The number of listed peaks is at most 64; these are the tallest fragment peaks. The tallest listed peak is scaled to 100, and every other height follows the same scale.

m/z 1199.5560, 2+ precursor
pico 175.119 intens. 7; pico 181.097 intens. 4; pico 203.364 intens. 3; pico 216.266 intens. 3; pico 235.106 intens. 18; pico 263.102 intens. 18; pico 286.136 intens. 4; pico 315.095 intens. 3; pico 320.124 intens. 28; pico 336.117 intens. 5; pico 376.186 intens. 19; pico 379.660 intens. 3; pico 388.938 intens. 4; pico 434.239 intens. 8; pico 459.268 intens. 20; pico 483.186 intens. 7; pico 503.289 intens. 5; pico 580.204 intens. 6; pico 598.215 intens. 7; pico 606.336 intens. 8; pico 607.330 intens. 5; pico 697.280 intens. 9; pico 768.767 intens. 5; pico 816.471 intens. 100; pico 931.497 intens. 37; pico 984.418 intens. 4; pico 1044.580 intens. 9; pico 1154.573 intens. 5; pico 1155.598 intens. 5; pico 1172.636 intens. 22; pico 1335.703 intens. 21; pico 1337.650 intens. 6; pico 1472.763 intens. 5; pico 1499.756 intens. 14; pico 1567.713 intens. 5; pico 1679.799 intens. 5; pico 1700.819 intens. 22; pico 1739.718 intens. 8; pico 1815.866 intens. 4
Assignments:
434.24 y3 +TWK
1337.65 y11
1567.71 y13 +DD
1739.72 y15 +GD
376.19 b3 +IFD
ID: IFDLGLGDDDGNIEEDFVTWK (prob. 0.90)
PTMs: none
Mass error: -1.6 ppm
Matched intensity: 10%
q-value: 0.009
From protein: NADPH--cytochrome P450 reductase (TRIADDRAFT_63169, B3RJK4)
Residues whose order the peaks leave open: I1-D3, L4-L6, G7-D8, G11-V18, T19-K21
Probable second peptide in the scan: DFGYDVSDYYQIDPLFGNLR (2+, m/z 1199.06): y1 175.12, b2 263.10, b3 320.12, y4 459.27, b4 483.19, b5 598.22, y5 606.34, b6 697.28, y7 816.47, y8 931.50, y9 1044.58, y10 1172.64, y11 1335.70, y14 1700.82

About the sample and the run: Biological source: Trichoplax sp. H2. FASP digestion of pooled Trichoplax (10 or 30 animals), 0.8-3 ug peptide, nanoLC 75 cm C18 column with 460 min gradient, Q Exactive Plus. Sample conditions: material: whole animals. The proteins were cleaved with trypsin. Which fragmentation method? HCD.